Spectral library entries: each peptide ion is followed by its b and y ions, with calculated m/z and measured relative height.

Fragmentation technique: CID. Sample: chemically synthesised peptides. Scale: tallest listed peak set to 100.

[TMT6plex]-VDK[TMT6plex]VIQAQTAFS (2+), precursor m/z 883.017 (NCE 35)
329.2386 ... 2.00 b_1
444.2656 ... 15.00 b_2
553.2617 ... 1.00 y_5
571.3709 ... 28.00 b_6(2+)
606.8895 ... 26.00 b_7(2+)
661.3875 ... 1.00 y_10(2+)
670.9188 ... 56.01 b_8(2+)
721.4426 ... 83.98 b_9(2+)
752.3574 ... 3.00 y_7
756.9611 ... 100.00 b_10(2+)
801.5234 ... 6.00 b_3
830.4954 ... 100.00 b_11(2+)
865.4414 ... 5.00 y_8
900.5919 ... 9.00 b_4
1013.6760 ... 18.99 b_5
1141.7345 ... 16.00 b_6
1212.7716 ... 12.00 b_7
1321.7677 ... 10.00 y_10
1340.8302 ... 7.00 b_8
1436.7947 ... 3.00 y_11
1441.8779 ... 1.00 b_9

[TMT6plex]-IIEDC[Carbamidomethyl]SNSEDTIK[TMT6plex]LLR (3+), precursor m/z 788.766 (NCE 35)
288.2030 ... 3.00 y_2
343.2543 ... 18.01 b_1
379.7761 ... 4.00 y_4(2+)
401.2871 ... 4.00 y_3
436.3181 ... 2.00 y_5(2+)
456.3383 ... 13.00 b_2
486.8420 ... 81.01 y_6(2+)
544.3555 ... 25.00 y_7(2+)
585.3809 ... 23.00 b_3
608.8768 ... 4.00 y_8(2+)
652.3928 ... 11.00 y_9(2+)
700.4079 ... 68.02 b_4
709.4142 ... 7.00 y_10(2+)
752.9302 ... 15.00 y_11(2+)
758.5450 ... 18.01 y_4
832.9456 ... 100.00 y_12(2+)
860.4385 ... 11.00 b_5
871.6290 ... 3.00 y_5
890.4590 ... 28.00 y_13(2+)
947.4705 ... 11.00 b_6
954.9803 ... 22.00 y_14(2+)
972.6767 ... 13.00 y_6
982.5060 ... 23.00 b_13(2+)
1011.5224 ... 68.02 y_15(2+)
1039.0480 ... 30.00 b_14(2+)
1061.5134 ... 9.00 b_7
1087.7036 ... 16.00 y_7
1095.5901 ... 60.01 b_15(2+)
1148.5455 ... 2.00 b_8
1216.7462 ... 3.00 y_8
1277.5881 ... 8.00 b_9
1303.7783 ... 2.00 y_9
1392.6150 ... 29.00 b_10
1417.8212 ... 2.00 y_10
1493.6627 ... 2.00 b_11
1504.8533 ... 2.00 y_11

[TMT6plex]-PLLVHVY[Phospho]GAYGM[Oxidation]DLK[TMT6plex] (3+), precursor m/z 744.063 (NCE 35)
376.2757 ... 29.00 y_1
395.2628 ... 21.00 b_5(2+)
404.7254 ... 2.00 y_5(2+)
440.3070 ... 2.00 b_2
444.7971 ... 7.00 b_6(2+)
486.2571 ... 1.00 y_6(2+)
489.3598 ... 34.01 y_2
521.7756 ... 2.00 y_7(2+)
550.2864 ... 1.00 y_8(2+)
553.3911 ... 9.00 b_3
566.3119 ... 15.00 b_7(2+)
594.8226 ... 33.01 b_8(2+)
604.3867 ... 16.00 y_3
630.3412 ... 62.99 b_9(2+)
652.4595 ... 25.00 b_4
671.8012 ... 5.00 y_9(2+)
711.8729 ... 100.00 b_10(2+)
721.3354 ... 11.00 y_10(2+)
751.4221 ... 3.00 y_4
789.5184 ... 16.00 b_5
808.4436 ... 24.00 y_5
813.9012 ... 12.00 b_12(2+)
839.3991 ... 8.00 y_12(2+)
871.4147 ... 29.00 b_13(2+)
888.5869 ... 6.00 b_6
895.9411 ... 7.00 y_13(2+)
927.9568 ... 4.00 b_14(2+)
952.4832 ... 1.00 y_14(2+)
971.5070 ... 14.00 y_6
1042.5441 ... 4.00 y_7
1099.5656 ... 7.00 y_8
1131.6165 ... 3.00 b_7
1188.6379 ... 2.00 b_8
1259.6750 ... 3.00 b_9
1342.5952 ... 5.00 y_9
1422.7384 ... 1.00 b_10

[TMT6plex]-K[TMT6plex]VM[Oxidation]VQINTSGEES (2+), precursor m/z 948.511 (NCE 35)
421.1565 ... 2.00 y_4
508.1885 ... 2.00 y_5
587.4281 ... 30.00 b_1
609.2362 ... 4.00 y_6
644.3966 ... 25.00 b_7(2+)
686.4965 ... 12.00 b_2
694.9204 ... 21.00 b_8(2+)
723.2792 ... 9.00 y_7
738.4365 ... 20.00 b_9(2+)
766.9471 ... 8.00 b_10(2+)
831.4684 ... 62.01 b_11(2+)
833.5319 ... 9.00 b_3
836.3632 ... 5.00 y_8
895.9897 ... 100.00 b_12(2+)
932.6003 ... 14.00 b_4
964.4218 ... 2.00 y_9
1060.6589 ... 20.00 b_5
1063.4902 ... 1.00 y_10
1173.7429 ... 24.00 b_6
1287.7859 ... 12.00 b_7
1309.5940 ... 1.00 y_12
1388.8336 ... 3.00 b_8

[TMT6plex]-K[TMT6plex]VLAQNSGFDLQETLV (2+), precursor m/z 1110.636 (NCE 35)
587.4281 ... 14.09 b_1
628.8900 ... 7.04 b_8(2+)
686.4965 ... 9.86 b_2
702.4033 ... 14.09 y_6
759.9377 ... 97.17 b_10(2+)
799.5806 ... 22.53 b_3
816.4797 ... 38.04 b_11(2+)
870.6177 ... 18.31 b_4
880.5090 ... 71.83 b_12(2+)
945.0303 ... 100.00 b_13(2+)
964.4986 ... 7.04 y_8
995.5541 ... 94.38 b_14(2+)
998.6763 ... 22.53 b_5
1021.5201 ... 2.82 y_9
1052.0962 ... 50.68 b_15(2+)
1112.7192 ... 4.23 b_6
1199.7512 ... 11.27 b_7
1222.5950 ... 1.41 y_11
1256.7727 ... 7.04 b_8
1350.6536 ... 2.82 y_12
1403.8411 ... 16.91 b_9
1421.6907 ... 2.82 y_13
1518.8680 ... 23.94 b_10
1631.9521 ... 19.71 b_11
1760.0107 ... 5.63 b_12
1889.0533 ... 1.41 b_13

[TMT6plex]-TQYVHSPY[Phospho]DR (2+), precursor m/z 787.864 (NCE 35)
290.1459 ... 2.00 y_2
331.2179 ... 16.00 b_1
359.1338 ... 3.00 y_5(2+)
427.6633 ... 1.00 y_6(2+)
459.2765 ... 35.01 b_2
473.2532 ... 10.00 b_6(2+)
477.1975 ... 2.00 y_7(2+)
533.1755 ... 5.00 y_3
558.7291 ... 13.00 y_8(2+)
622.3398 ... 36.01 b_3
630.2283 ... 77.00 y_4
643.2944 ... 9.00 b_8(2+)
700.8079 ... 34.01 b_9(2+)
717.2604 ... 89.99 y_5
721.4082 ... 100.00 b_4
854.3193 ... 50.98 y_6
858.4671 ... 73.00 b_5
945.4991 ... 72.02 b_6
953.3877 ... 26.00 y_7
1042.5519 ... 15.00 b_7
1116.4510 ... 27.00 y_8
1285.5815 ... 4.00 b_8
1400.6085 ... 37.99 b_9

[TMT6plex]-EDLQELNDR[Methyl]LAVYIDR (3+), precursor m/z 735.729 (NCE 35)
283.6503 ... 2.00 y_4(2+)
359.2128 ... 4.00 b_1
403.2299 ... 1.00 y_3
474.2397 ... 56.98 b_2
510.3035 ... 100.00 y_8(2+)
566.2933 ... 6.00 y_4
567.8170 ... 7.00 y_9(2+)
587.3238 ... 14.00 b_3
624.8384 ... 2.00 y_10(2+)
665.3617 ... 14.00 y_5
678.8515 ... 2.00 b_9(2+)
681.3804 ... 27.00 y_11(2+)
715.3824 ... 27.00 b_4
770.9120 ... 6.00 b_11(2+)
809.9310 ... 2.00 y_13(2+)
820.4463 ... 18.99 b_12(2+)
844.4250 ... 20.00 b_5
849.4828 ... 12.00 y_7
866.4730 ... 36.01 y_14(2+)
901.9779 ... 21.00 b_13(2+)
923.9865 ... 9.00 y_15(2+)
957.5090 ... 5.00 b_6
958.5200 ... 9.00 b_14(2+)
1016.0334 ... 100.00 b_15(2+)
1019.5997 ... 1.00 y_8
1071.5520 ... 3.00 b_7
1186.5789 ... 18.01 b_8

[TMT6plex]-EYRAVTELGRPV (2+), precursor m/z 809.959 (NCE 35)
359.2128 ... 7.00 b_1
428.2616 ... 2.00 y_4
475.2689 ... 1.00 b_6(2+)
522.2761 ... 3.00 b_2
539.7902 ... 6.00 b_7(2+)
541.3456 ... 31.01 y_5
549.3250 ... 1.00 y_10(2+)
596.3322 ... 3.00 b_8(2+)
624.8429 ... 5.00 b_9(2+)
630.8566 ... 100.00 y_11(2+)
670.3882 ... 2.00 y_6
678.3773 ... 6.00 b_3
702.8935 ... 77.00 b_10(2+)
749.4144 ... 2.00 b_4
751.4199 ... 30.00 b_11(2+)
771.4359 ... 6.00 y_7
848.4828 ... 2.00 b_5
870.5043 ... 4.00 y_8
941.5414 ... 13.00 y_9
949.5305 ... 3.00 b_6
1078.5730 ... 30.00 b_7
1191.6571 ... 2.00 b_8
1248.6786 ... 5.00 b_9
1260.7059 ... 5.00 y_11

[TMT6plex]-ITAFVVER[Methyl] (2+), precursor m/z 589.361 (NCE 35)
189.1346 ... 31.01 y_1
318.1772 ... 3.00 y_2
343.2543 ... 40.99 b_1
367.7134 ... 2.00 y_6(2+)
417.2456 ... 5.00 y_3
418.2372 ... 1.00 y_7(2+)
444.3019 ... 16.00 b_2
515.3391 ... 18.99 b_3
516.3140 ... 11.00 y_4
662.4075 ... 37.01 b_4
663.3824 ... 31.01 y_5
734.4196 ... 24.00 y_6
761.4759 ... 74.02 b_5
835.4672 ... 100.00 y_7
860.5443 ... 58.01 b_6
989.5869 ... 85.01 b_7

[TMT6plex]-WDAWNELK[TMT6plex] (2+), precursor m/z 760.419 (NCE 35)
376.2757 ... 24.00 y_1
416.2495 ... 14.00 b_1
459.7660 ... 1.00 y_5(2+)
489.3598 ... 34.01 y_2
531.2765 ... 100.00 b_2
602.3136 ... 22.00 b_3
618.4024 ... 13.00 y_3
732.4453 ... 26.00 y_4
788.3929 ... 14.00 b_4
902.4358 ... 12.00 b_5
918.5247 ... 25.00 y_5
989.5618 ... 77.00 y_6
1031.4784 ... 34.01 b_6
1104.5887 ... 31.01 y_7
1144.5625 ... 17.00 b_7

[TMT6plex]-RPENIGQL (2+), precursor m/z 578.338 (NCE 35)
317.1819 ... 2.00 y_3
363.7084 ... 7.00 b_4(2+)
386.2713 ... 10.00 b_1
420.2505 ... 6.00 b_5(2+)
448.7612 ... 8.00 b_6(2+)
483.3241 ... 2.00 b_2
512.7905 ... 100.00 b_7(2+)
544.3090 ... 2.00 y_5
612.3667 ... 8.00 b_3
726.4096 ... 4.00 b_4
770.4043 ... 7.00 y_7
839.4937 ... 5.00 b_5
896.5151 ... 9.00 b_6
1024.5737 ... 2.00 b_7

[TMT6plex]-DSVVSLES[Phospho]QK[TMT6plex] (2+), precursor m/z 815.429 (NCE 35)
345.1971 ... 52.98 b_1
376.2757 ... 89.99 y_1
432.2292 ... 18.01 b_2
457.2333 ... 8.00 y_5(2+)
500.7493 ... 2.00 y_6(2+)
504.3343 ... 77.00 y_2
531.2976 ... 62.01 b_3
550.2835 ... 3.00 y_7(2+)
630.3660 ... 100.00 b_4
643.3337 ... 21.00 y_9(2+)
671.3327 ... 31.01 y_3
717.3980 ... 75.98 b_5
800.3752 ... 33.01 y_4
830.4821 ... 23.00 b_6
913.4594 ... 20.00 y_5
959.5247 ... 45.00 b_7
1000.4913 ... 56.01 y_6
1099.5598 ... 29.00 y_7
1126.5231 ... 7.00 b_8
1198.6282 ... 6.00 y_8
1254.5817 ... 25.00 b_9
1285.6602 ... 28.00 y_9

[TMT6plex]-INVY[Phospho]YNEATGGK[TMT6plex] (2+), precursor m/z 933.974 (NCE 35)
343.2543 ... 56.98 b_1
376.2757 ... 37.01 y_1
433.2972 ... 30.00 y_2
457.2972 ... 85.01 b_2
490.3187 ... 64.99 y_3
556.3656 ... 52.00 b_3
591.3663 ... 68.99 y_4
662.4034 ... 96.00 y_5
762.8503 ... 2.00 y_11(2+)
791.4460 ... 37.99 y_6
799.3953 ... 47.00 b_4
905.4890 ... 60.99 y_7
962.4586 ... 30.00 b_5
1068.5522 ... 66.99 y_8
1076.5016 ... 38.99 b_6
1205.5441 ... 75.98 b_7
1276.5812 ... 45.00 b_8
1311.5819 ... 70.02 y_9
1377.6289 ... 6.00 b_9
1410.6504 ... 54.00 y_10
1434.6504 ... 7.00 b_10
1491.6719 ... 26.00 b_11
1524.6934 ... 100.00 y_11

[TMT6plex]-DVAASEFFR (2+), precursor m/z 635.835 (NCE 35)
322.1874 ... 4.00 y_2
345.1971 ... 50.98 b_1
444.2656 ... 26.00 b_2
469.2558 ... 68.02 y_3
515.3027 ... 26.00 b_3
586.3398 ... 27.00 b_4
598.2984 ... 5.00 y_4
673.3718 ... 21.00 b_5
685.3304 ... 14.00 y_5
756.3675 ... 24.00 y_6
802.4144 ... 100.00 b_6
827.4046 ... 50.00 y_7
926.4730 ... 64.99 y_8
949.4828 ... 62.99 b_7
1096.5513 ... 24.00 b_8